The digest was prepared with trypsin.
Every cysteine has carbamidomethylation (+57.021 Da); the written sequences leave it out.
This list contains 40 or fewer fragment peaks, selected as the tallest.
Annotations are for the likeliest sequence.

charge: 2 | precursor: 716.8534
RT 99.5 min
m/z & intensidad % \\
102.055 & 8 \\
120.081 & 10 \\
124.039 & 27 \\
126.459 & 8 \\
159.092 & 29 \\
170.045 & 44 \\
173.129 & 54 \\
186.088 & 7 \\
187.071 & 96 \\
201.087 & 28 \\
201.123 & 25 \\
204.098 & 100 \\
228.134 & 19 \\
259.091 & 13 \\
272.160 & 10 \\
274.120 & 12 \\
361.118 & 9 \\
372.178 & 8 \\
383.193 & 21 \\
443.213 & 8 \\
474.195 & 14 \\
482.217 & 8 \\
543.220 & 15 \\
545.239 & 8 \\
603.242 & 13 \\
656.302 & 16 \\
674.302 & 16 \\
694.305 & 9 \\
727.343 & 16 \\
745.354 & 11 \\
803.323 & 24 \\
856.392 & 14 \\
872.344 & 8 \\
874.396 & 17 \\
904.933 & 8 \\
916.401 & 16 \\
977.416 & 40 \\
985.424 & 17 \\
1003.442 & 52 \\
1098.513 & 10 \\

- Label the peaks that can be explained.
  - y2 +NA, 204.098
- b2 +SI, 201.123
- b3 +A, 272.160
- b7, 745.354
- b8 +E, 874.396
- b9 +E, 1003.442
- y2-H2O, 186.088
- y2-NH3, 187.071
- b4-H2O, 383.193
- b5-H2O, 543.220
- b6-H2O, 656.302
- b7-H2O, 727.343
- b8-H2O, 856.392
- b9-H2O, 985.424
- b10-H2O, 1098.513
- a2, 173.129
- AE internal, 201.087
- IN internal, 228.134
- EE internal, 259.091
- CL internal, 274.120
- AEC internal, 361.118
- EEL internal, 372.178
- LAEE internal, 443.213
- imm. E, 102.055

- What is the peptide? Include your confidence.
  SIAECLAEELINA 0.99

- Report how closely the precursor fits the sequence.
  Calculation gives m/z 716.8530, hence an error of +0.5 ppm.

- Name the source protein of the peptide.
  Small ribosomal subunit protein uS7 domain-containing protein (SMACR_08178, A0A8S8ZMV6), residues 177 to 189.